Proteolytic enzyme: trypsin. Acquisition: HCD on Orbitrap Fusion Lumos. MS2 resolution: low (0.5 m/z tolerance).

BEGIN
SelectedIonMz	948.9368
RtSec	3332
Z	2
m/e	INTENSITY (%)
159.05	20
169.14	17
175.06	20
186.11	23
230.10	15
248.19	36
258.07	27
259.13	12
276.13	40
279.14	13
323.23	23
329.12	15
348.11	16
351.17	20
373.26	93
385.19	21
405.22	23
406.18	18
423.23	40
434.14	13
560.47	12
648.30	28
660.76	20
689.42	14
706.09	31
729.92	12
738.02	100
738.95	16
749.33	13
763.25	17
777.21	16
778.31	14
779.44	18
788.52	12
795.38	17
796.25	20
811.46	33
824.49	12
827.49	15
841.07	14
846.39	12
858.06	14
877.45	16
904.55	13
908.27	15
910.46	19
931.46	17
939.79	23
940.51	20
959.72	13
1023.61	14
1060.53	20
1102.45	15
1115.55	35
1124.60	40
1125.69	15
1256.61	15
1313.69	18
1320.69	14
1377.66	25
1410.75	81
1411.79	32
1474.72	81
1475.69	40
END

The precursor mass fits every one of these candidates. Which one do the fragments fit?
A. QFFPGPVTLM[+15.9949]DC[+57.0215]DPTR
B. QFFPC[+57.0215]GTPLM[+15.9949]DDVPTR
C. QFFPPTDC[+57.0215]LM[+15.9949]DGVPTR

A, which is QFFPGPVTLM[+15.9949]DC[+57.0215]DPTR.

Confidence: firm, 98%
Fragment matches: 175.06 is y1, 373.26 is y3, 648.30 is y5, 763.25 is y6, 910.46 is y7, 1124.60 is y9, 1320.69 is y11, 660.76 is y11^2, 1377.66 is y12, 689.42 is y12^2, 1474.72 is y13, 738.02 is y13^2, 811.46 is y14^2, 423.23 is b3, 258.07 is b2-18, 405.22 is b3-18, 248.19 is a2, 276.13 is b2 or y2, 939.79 is p-18^2, 1125.69 is y9 iso1, 1475.69 is y13 iso1